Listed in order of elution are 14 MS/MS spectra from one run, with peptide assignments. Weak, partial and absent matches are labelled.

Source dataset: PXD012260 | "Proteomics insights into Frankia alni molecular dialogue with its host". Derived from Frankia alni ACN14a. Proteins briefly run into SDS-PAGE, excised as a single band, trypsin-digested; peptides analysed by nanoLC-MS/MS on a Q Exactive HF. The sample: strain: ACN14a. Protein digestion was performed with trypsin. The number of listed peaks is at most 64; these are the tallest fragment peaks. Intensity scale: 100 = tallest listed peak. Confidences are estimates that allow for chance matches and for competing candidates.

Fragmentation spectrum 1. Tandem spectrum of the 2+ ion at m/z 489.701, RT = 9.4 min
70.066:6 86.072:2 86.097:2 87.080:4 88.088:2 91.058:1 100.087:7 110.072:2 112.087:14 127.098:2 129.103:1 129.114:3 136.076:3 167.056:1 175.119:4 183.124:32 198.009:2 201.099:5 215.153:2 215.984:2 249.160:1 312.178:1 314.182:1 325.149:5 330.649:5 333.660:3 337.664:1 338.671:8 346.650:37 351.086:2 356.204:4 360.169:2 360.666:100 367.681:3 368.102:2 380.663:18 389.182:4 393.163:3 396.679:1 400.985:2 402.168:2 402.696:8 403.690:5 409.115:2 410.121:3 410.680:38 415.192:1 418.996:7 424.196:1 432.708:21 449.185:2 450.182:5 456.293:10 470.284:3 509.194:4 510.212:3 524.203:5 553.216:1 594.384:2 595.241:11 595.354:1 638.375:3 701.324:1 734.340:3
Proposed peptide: not identified
Measured neutral mass: 977.387 Da

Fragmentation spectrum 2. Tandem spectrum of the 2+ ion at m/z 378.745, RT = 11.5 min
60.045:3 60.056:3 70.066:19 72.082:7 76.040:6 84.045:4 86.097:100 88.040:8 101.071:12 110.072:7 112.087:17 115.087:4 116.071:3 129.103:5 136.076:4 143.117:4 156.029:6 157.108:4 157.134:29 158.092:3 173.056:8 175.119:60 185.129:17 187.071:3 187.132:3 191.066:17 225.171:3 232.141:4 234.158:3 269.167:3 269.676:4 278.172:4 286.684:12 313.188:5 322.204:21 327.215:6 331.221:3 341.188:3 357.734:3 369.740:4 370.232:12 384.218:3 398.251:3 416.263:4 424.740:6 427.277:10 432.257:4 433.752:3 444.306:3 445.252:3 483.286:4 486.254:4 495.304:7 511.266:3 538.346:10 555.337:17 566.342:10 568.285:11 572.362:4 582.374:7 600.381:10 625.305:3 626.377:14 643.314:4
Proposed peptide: LARALGR (0.35) / LARLAGR (0.25) / LAAAVRR (0.10)
More than one peptide fits the precursor and some of the fragments.
Measured neutral mass: 755.475 Da
Fragment matches, assuming the first:
- y1, 175.119
- y2, 232.141
- y4, 416.263
- y5, 572.362
- y5++, 286.684
- y6++, 322.204
- b2, 185.129
- b6, 582.374
- y1-H2O, 157.108
- y1-NH3, 158.092
- y4-H2O, 398.251
- y5-NH3, 555.337
- y5-NH3++, 278.172
- y6-NH3, 626.377
- a2, 157.134
- prec-H2O++, 369.740
- prec-NH3++, 370.232
- L/I immonium, 86.097
- R-NH3 immonium, 112.087
Probably co-isolated: LGRPAADG/2 at m/z 378.70, with y1 76.040, y2 191.066, b3 327.215, b5 495.304, b6 566.342, y7 643.314

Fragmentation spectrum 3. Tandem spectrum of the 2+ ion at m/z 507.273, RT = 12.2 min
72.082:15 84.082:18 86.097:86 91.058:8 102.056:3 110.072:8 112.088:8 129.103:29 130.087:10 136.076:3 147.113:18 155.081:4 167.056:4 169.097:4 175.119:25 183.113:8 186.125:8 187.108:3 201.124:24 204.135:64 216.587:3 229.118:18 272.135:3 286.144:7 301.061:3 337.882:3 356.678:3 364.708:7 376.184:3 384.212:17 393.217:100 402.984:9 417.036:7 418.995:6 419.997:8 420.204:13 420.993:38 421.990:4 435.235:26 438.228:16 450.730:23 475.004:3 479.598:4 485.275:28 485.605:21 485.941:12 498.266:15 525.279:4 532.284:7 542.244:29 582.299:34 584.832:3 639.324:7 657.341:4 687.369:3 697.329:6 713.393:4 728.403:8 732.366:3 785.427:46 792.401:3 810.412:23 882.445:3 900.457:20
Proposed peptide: none found
Measured neutral mass: 1012.531 Da

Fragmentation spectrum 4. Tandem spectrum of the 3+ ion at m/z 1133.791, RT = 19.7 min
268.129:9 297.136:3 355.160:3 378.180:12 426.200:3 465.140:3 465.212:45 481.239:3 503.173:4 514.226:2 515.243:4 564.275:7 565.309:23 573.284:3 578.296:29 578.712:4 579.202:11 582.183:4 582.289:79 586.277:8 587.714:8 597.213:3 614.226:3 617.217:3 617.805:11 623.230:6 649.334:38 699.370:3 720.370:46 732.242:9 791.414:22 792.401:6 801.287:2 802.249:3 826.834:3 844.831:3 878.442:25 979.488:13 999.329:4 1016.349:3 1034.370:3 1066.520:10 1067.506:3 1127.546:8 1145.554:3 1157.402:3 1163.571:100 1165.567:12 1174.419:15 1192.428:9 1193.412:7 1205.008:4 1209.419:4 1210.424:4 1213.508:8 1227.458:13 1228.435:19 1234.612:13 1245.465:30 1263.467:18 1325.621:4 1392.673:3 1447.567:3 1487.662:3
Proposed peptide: no reliable match
Measured neutral mass: 3398.351 Da

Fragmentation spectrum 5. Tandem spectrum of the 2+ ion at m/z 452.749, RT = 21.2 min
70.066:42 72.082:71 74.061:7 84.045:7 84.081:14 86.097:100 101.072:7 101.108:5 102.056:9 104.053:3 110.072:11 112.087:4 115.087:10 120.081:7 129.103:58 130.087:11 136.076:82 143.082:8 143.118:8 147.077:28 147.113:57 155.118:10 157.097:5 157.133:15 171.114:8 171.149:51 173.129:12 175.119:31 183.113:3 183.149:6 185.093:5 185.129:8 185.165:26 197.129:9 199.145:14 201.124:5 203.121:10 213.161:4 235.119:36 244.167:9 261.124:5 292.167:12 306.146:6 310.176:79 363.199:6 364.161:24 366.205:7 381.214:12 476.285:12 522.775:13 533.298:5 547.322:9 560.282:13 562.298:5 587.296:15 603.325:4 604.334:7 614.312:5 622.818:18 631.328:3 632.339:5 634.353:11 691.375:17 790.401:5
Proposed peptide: VVPHEPVAG (0.40)
Measured neutral mass: 903.483 Da
Fragment matches:
- y2, 147.077
- b2, 199.145
- b5, 562.298
- a2, 171.149
- P immonium, 70.066
- V immonium, 72.082
- E-H2O immonium, 84.045
- E immonium, 102.056
- H immonium, 110.072

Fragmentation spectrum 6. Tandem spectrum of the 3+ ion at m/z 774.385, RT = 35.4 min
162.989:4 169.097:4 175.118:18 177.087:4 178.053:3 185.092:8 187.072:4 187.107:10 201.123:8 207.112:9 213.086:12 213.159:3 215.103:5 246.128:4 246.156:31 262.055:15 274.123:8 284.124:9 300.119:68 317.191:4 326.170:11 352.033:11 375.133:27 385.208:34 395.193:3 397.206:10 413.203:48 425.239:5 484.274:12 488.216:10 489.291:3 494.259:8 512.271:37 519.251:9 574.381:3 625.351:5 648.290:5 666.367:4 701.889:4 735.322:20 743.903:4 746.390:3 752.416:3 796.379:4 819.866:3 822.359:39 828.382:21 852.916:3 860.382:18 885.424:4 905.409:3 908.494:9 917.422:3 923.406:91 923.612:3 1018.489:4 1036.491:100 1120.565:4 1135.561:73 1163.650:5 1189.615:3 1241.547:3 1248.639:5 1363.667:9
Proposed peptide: no peptide assigned
Measured neutral mass: 2320.133 Da

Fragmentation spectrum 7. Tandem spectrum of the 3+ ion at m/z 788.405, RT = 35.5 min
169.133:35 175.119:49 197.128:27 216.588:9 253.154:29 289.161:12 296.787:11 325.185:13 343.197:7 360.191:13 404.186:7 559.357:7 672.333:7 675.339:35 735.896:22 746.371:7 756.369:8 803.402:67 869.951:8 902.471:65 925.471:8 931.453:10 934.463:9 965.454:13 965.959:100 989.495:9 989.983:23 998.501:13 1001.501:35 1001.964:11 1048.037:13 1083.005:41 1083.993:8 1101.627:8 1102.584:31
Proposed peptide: no confident match
Measured neutral mass: 2362.193 Da

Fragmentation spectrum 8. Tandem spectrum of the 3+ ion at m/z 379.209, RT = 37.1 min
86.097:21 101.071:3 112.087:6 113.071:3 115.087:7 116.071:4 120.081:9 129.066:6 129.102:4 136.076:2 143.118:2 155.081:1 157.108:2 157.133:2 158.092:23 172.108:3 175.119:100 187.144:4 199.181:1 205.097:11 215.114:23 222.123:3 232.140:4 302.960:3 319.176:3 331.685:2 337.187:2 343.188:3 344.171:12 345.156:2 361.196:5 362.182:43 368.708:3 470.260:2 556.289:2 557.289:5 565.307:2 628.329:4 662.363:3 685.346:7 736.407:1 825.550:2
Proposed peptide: no peptide assigned
Measured neutral mass: 1134.605 Da

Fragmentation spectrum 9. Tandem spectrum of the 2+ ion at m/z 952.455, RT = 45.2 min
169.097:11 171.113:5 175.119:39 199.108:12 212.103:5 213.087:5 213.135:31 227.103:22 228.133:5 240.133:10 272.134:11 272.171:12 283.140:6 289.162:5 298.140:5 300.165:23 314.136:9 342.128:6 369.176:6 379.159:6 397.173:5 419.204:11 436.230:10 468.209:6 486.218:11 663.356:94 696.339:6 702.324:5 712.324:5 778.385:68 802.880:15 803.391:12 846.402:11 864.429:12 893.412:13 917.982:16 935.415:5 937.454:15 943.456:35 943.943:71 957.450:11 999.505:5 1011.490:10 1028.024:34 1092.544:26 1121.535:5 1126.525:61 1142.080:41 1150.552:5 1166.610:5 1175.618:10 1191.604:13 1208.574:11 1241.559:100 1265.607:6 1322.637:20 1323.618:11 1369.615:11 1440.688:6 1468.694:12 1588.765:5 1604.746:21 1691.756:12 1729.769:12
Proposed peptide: unidentified
Measured neutral mass: 1902.895 Da

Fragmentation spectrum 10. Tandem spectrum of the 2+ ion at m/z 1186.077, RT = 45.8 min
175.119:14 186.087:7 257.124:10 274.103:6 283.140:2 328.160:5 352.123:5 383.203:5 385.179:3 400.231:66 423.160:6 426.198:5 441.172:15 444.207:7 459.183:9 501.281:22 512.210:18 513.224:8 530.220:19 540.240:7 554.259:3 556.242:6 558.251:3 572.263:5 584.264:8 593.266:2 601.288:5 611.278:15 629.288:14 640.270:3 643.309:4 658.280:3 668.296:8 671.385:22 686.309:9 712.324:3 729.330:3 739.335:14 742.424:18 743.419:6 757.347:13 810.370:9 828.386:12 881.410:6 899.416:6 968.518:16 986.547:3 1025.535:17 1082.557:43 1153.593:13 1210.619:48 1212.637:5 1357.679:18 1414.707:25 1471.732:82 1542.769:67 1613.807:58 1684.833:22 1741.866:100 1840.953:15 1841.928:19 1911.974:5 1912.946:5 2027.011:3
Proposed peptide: not identified
Measured neutral mass: 2370.139 Da

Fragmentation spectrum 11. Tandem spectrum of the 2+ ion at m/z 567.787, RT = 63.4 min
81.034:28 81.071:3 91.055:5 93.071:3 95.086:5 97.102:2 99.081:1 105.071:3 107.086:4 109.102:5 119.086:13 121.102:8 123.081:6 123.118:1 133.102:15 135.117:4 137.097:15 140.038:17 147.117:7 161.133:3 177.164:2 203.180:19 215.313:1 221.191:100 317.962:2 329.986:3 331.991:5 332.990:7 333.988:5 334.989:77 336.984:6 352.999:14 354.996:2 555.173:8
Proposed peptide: unknown
Measured neutral mass: 1133.559 Da

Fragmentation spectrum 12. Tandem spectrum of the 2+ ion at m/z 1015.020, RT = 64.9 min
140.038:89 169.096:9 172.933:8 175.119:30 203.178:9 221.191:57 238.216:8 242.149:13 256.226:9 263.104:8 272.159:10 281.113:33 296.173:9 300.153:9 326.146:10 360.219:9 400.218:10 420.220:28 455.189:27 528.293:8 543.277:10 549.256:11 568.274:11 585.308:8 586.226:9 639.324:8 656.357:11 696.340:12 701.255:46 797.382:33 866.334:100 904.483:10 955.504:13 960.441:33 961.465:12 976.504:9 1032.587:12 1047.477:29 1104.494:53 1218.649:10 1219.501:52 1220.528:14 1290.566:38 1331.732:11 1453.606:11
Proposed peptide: unidentified
Measured neutral mass: 2028.025 Da

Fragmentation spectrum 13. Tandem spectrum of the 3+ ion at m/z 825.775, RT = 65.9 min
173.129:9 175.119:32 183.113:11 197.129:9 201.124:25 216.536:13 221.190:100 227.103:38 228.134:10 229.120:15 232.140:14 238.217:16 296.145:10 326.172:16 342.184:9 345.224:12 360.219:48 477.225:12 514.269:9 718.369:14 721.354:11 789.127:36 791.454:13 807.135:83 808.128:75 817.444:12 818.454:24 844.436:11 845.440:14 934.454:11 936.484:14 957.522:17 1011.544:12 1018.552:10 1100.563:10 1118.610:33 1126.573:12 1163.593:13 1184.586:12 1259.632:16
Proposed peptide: unidentified
Measured neutral mass: 2474.303 Da

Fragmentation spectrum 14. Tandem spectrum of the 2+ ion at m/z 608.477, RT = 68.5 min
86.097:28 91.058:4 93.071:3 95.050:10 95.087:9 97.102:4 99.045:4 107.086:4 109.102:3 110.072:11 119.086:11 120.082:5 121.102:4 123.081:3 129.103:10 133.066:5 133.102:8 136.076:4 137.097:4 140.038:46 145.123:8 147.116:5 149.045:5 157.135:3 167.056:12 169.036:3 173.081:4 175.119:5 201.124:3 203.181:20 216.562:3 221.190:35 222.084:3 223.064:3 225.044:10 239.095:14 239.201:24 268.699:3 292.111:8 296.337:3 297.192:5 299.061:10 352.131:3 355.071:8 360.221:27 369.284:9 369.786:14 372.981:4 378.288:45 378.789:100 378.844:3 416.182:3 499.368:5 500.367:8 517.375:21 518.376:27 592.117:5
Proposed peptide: no confident match
Measured neutral mass: 1214.939 Da